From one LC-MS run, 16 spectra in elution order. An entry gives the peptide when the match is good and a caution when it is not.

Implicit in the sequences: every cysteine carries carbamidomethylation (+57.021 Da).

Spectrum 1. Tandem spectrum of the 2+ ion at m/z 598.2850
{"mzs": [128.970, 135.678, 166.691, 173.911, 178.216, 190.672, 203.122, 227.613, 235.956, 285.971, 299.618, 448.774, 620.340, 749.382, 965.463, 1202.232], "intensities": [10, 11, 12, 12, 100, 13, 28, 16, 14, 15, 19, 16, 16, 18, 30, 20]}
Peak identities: y8 = 965.463, a2 = 203.122, y6 = 749.382, y5 = 620.340
Proposed sequence: VMTDESGK(gg)SK
Posterior probability: 70%
Could also be: VMTDESGKSK(gg), probability 20%
The site of the modification is ambiguous.
Neutral mass: 1194.555 Da

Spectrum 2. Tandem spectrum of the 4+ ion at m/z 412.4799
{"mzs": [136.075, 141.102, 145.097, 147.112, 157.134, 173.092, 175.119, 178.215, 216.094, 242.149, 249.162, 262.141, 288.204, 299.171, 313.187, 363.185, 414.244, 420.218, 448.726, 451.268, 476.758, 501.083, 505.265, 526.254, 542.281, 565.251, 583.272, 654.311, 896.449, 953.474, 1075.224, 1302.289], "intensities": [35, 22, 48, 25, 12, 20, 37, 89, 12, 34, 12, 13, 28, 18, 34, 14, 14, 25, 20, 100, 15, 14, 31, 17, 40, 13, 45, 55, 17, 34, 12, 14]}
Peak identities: y3 = 451.268, b8^2 = 542.281, y1 = 175.119, Y immonium = 136.075, int(DIYL) = 505.265, y2 = 288.204, b3 = 414.244
Proposed sequence: RKEPK(gg)SQDIYLR
Posterior probability: 85%
Could also be: RK(gg)EPKSQDIYLR, probability 5%
The site of the modification is ambiguous.
Error: +0.3 ppm | Cleavages seen: 5 of 11 | Neutral mass: 1645.890 Da | Stretches of unproven order: R1-E3, P4-D8

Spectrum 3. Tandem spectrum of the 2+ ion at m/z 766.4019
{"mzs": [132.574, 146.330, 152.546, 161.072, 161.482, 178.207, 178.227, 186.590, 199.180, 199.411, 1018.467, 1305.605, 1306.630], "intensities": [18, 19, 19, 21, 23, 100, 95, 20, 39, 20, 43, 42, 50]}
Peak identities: y7 = 1018.467, y10 = 1305.605, a2 = 199.180
Proposed sequence: IISSIEQK(gg)EENK
Posterior probability: 45%
Could also be: IISSIEQKEENK(gg), probability 15%
The site of the modification is ambiguous.
Neutral mass: 1530.789 Da

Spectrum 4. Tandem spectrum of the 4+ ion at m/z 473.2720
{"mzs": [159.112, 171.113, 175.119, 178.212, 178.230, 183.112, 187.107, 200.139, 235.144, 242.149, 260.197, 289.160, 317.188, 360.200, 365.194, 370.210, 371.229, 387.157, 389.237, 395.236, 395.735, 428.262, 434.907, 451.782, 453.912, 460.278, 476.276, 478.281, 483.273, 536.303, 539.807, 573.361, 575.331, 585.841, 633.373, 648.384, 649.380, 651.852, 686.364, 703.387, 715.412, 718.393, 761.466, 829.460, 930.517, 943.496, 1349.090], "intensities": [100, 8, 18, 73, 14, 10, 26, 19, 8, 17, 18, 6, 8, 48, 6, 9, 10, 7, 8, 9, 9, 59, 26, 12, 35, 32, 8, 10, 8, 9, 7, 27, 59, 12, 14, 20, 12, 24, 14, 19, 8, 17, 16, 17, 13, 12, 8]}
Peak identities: a2 = 159.112, y3 = 360.200, b2 = 187.107, b7-H2O = 703.387, y1 = 175.119, y6 = 829.460, y7 = 943.496, y5 = 715.412, y2 = 289.160, int(LHN) = 365.194
Proposed sequence: SVVALHNLINNK(gg)IANR
Posterior probability: 90%
Error: -0.3 ppm | Cleavages seen: 7 of 15 | Neutral mass: 1889.059 Da | Stretches of unproven order: S1-V2, V3-I9, K12-I13

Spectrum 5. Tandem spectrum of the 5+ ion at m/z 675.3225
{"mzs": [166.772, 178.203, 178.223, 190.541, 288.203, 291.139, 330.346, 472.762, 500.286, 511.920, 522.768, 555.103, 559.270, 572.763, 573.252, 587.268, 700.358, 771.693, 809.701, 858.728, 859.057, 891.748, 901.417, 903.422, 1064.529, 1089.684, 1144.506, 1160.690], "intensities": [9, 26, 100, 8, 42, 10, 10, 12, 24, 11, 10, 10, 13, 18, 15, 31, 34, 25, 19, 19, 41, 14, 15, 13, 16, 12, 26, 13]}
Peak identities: y2 = 288.203, y21^3+i = 859.057, b7 = 700.358, b6 = 587.268, y10 = 1144.506, y4 = 500.286, y20^3 = 809.701, y21^3 = 858.728, y10^2 = 572.763, y22^3 = 891.748, y16^2 = 903.422, a6 = 559.270
Proposed sequence: TPSSDVLVFDYTK(gg)HPSKPDPSGECNPDLR
Posterior probability: 70%
Could also be: TPSSDVLVFDYTKHPSK(gg)PDPSGECNPDLR, probability 20%
The site of the modification is ambiguous.
Neutral mass: 3371.576 Da

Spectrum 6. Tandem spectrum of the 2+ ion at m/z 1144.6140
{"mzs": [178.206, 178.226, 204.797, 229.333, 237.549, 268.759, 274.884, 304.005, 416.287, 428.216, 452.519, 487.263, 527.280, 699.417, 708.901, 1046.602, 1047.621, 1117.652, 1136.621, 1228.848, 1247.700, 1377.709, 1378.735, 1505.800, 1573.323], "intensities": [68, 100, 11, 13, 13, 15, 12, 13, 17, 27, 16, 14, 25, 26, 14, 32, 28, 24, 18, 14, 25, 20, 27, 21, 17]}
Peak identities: y10 = 1046.602, b4 = 428.216, y7 = 699.417, y11 = 1117.652, y14 = 1505.800, y5 = 487.263
Proposed sequence: AEVQK(gg)LQMEAPHIIVGTPGR
Posterior probability: 90%
Error: +1.2 ppm | Cleavages seen: 6 of 19 | Neutral mass: 2287.213 Da | Stretches of unproven order: A1-Q4, K5-L6, Q7-E9, P11-I13, I14-V15, G16-R20

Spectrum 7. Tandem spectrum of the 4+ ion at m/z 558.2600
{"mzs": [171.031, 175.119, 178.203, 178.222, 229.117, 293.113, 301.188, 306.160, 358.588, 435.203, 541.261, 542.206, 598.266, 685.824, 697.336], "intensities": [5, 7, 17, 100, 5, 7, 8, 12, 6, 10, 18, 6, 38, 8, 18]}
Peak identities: y4 = 598.266, y5 = 697.336, y2 = 306.160, y3 = 435.203, b11^2 = 685.824, y1 = 175.119
Proposed sequence: ERNDAK(gg)NAVEEYVYEMR
Posterior probability: 90%
Error: -0.5 ppm | Cleavages seen: 6 of 16 | Neutral mass: 2229.011 Da | Stretches of unproven order: E1-E11

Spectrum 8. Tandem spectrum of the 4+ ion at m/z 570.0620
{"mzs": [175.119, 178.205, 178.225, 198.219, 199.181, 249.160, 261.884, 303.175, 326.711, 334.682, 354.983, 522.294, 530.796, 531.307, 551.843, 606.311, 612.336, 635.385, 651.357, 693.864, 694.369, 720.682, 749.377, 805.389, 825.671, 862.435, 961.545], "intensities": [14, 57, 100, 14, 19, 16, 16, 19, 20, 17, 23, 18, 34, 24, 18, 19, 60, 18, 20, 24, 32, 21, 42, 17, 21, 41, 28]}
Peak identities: y9^2 = 612.336, y11-NH3^2 = 749.377, y8^2 = 530.796, y10^2+i = 694.369, y7 = 961.545, y10^2 = 693.864, y5 = 606.311, b5 = 522.294, b6 = 635.385
Proposed sequence: LTLHGLQQYYVK(gg)LKDSEK
Posterior probability: 80%
Could also be: LTLHGLQQYYVKLKDSEK(gg), probability 5%; LTLHGLQQYYVKLK(gg)DSEK, probability 5%
The site of the modification is ambiguous.
Neutral mass: 2276.219 Da

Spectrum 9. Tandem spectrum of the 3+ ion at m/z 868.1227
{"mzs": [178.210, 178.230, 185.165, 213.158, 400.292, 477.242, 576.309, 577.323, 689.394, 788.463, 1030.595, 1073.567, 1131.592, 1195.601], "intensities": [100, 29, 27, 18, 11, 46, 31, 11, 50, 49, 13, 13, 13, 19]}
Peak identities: y7 = 689.394, y8 = 788.463, y5 = 477.242, y6 = 576.309, a2 = 185.165, y21^2 = 1195.601, b2 = 213.158, y19^2 = 1073.567, y10 = 1030.595
Proposed sequence: VLEDSDLK(gg)KSDIDEIVLVGGSTR
Posterior probability: 45%
Could also be: VLEDSDLKK(gg)SDIDEIVLVGGSTR, probability 45%
The site of the modification is ambiguous.
Neutral mass: 2601.346 Da

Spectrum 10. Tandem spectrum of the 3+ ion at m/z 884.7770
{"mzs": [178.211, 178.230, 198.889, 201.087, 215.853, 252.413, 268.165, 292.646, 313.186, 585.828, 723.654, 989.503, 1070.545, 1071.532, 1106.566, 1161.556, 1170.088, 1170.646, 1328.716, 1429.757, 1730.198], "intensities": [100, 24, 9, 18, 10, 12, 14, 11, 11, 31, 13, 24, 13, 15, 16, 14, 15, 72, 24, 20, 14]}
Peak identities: y10 = 1170.646, y10^2 = 585.828, y12 = 1328.716, y13 = 1429.757, b2 = 201.087, y21^2 = 1170.088, int(AIQ) = 313.186
Proposed sequence: EAIQAYSESLMTSAPK(gg)GSVLQEAK
Posterior probability: 70%
Could also be: EAIQAYSESLMTSAPKGSVLQEAK(gg), probability 15%
The site of the modification is ambiguous.
Neutral mass: 2651.309 Da

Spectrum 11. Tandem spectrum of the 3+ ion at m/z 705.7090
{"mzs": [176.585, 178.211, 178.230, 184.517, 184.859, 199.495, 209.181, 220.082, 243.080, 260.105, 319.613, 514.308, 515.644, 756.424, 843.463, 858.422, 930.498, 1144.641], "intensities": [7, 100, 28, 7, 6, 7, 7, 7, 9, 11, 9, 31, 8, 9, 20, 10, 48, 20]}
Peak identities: y7 = 930.498, y3 = 514.308, y6 = 843.463, b2 = 260.105, b2-NH3 = 243.080
Proposed sequence: MQLEEQVLTISSEIPK(gg)R
Posterior probability: 90%
Error: +0.5 ppm | Cleavages seen: 4 of 16 | Neutral mass: 2114.105 Da | Stretches of unproven order: M1-Q2, L3-I10, S12-I14, P15-R17

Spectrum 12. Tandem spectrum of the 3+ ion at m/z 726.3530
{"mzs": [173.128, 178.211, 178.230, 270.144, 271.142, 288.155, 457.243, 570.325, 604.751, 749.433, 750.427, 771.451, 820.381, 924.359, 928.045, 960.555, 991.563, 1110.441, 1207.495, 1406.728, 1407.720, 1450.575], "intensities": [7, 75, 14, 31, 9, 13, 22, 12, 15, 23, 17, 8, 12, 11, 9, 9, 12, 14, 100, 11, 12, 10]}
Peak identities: y10 = 1207.495, b3-H2O = 270.144, int(DVK(gg)) = 457.243, y9 = 1110.441, b3 = 288.155, int(LDVK(gg)) = 570.325, y8 = 924.359
Proposed sequence: SSILLDVK(gg)PWDDETDMAK
Posterior probability: 60%
Neutral mass: 2176.037 Da

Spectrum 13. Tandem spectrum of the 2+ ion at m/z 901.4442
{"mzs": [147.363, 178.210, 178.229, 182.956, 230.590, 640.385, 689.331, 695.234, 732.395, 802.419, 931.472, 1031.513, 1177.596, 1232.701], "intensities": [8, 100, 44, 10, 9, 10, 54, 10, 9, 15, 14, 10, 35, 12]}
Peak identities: y7 = 689.331, y11 = 1177.596, y8 = 802.419, y9 = 931.472
Proposed sequence: (pyro)-QDVGK(gg)FVELPGAEMGK
Posterior probability: 90%
Error: +1.2 ppm | Cleavages seen: 4 of 15 | Neutral mass: 1800.874 Da | Stretches of unproven order: Q1-K5, F6-V7, P10-K16

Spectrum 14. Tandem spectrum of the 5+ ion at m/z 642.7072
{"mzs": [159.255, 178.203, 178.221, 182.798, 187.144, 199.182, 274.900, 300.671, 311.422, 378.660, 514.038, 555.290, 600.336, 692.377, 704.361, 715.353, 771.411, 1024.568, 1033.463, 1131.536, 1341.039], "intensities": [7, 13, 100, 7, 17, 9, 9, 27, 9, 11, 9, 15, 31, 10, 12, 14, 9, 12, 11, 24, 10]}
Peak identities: y6 = 600.336, y6^2 = 300.671, y7 = 715.353, b7 = 1033.463
Proposed sequence: DLHMMK(gg)YPPSATTLHFEFYADPGAEVK
Posterior probability: 60%
Neutral mass: 3208.500 Da

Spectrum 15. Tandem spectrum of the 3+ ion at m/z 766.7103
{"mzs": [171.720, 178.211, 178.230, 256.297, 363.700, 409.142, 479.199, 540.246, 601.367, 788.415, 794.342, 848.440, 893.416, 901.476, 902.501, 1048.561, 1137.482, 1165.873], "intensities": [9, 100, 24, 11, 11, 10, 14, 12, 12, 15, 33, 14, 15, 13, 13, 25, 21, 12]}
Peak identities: y7 = 794.342, b8 = 1048.561, y10 = 1137.482, y8 = 893.416, b6 = 788.415, y4 = 479.199, b7 = 901.476
Proposed sequence: (pyro)-QHK(gg)PSIIFIDEVDSLCGSR
Posterior probability: 90%
Error: -0.9 ppm | Cleavages seen: 7 of 18 | Neutral mass: 2297.109 Da | Stretches of unproven order: Q1-I6, D10-E11, D13-L15, C16-R19

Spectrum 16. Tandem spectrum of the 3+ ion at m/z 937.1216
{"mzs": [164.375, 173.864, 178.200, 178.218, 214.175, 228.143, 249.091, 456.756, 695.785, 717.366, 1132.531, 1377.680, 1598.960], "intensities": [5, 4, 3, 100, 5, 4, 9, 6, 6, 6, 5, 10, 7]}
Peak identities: y12 = 1377.680, b2 = 249.091
Proposed sequence: M(ox)TLADDVTLDDLIMAK(gg)DDLSGADIK
Posterior probability: 45%
Could also be: M(ox)TLADDVTLDDLIMAKDDLSGADIK(gg), probability 10%; MTLADDVTLDDLIM(ox)AK(gg)DDLSGADIK, probability 5%
The site of the modification is ambiguous.
Neutral mass: 2808.343 Da

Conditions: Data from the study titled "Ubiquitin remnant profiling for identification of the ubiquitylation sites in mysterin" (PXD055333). The sample was prepared from Homo sapiens. Sample details: strain: HEK293T; material: cells; genotype: mysterin RING finger and ATPase mutant (H4014N/K2426A/K2775A) overexpression; extract: K-ε-GG ubiquitin remnant peptide enrichment. Peptides were generated by digestion with trypsin. The instrument was Orbitrap Fusion Lumos, and the fragmentation method was HCD.